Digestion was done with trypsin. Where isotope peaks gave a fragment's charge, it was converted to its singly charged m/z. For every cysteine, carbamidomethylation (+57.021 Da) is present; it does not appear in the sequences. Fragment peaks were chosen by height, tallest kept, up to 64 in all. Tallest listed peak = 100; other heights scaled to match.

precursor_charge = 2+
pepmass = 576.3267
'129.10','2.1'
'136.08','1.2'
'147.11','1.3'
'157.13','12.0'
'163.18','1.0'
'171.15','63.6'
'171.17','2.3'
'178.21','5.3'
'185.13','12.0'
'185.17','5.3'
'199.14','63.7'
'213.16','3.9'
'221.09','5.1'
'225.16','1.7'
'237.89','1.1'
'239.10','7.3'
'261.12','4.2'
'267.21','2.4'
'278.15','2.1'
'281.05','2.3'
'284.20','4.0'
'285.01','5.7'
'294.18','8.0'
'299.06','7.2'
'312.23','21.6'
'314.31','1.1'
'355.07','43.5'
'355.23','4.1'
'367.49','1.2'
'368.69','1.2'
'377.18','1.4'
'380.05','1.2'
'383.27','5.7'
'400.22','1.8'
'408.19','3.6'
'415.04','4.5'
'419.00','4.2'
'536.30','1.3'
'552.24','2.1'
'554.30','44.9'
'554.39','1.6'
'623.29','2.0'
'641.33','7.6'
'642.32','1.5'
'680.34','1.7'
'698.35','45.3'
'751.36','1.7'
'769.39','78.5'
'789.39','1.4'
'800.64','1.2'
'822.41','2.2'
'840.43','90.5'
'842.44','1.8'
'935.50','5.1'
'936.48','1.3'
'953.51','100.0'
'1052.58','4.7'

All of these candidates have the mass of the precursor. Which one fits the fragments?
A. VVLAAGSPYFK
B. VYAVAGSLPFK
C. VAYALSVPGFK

Final answer: A, VVLAAGSPYFK. Matched b and y ions: 12 for A, 3 for B and 3 for C.

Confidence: 99%
Fragment assignments:
129.10	y1-18
136.08	imm(Y)
147.11	y1
157.13	int(LA-28)
171.15	a2
185.13	int(LA)
185.17	int(VL-28)
199.14	b2
213.16	int(VL)
261.12	int(PY)
284.20	int(VLA)
294.18	y2
312.23	b3
355.23	int(VLAA)
383.27	b4
554.30	y4
641.33	y5
680.34	y6-18
698.35	y6
769.39	y7
822.41	y8-18
840.43	y8
935.50	y9-18
936.48	y9-17
953.51	y9
1052.58	y10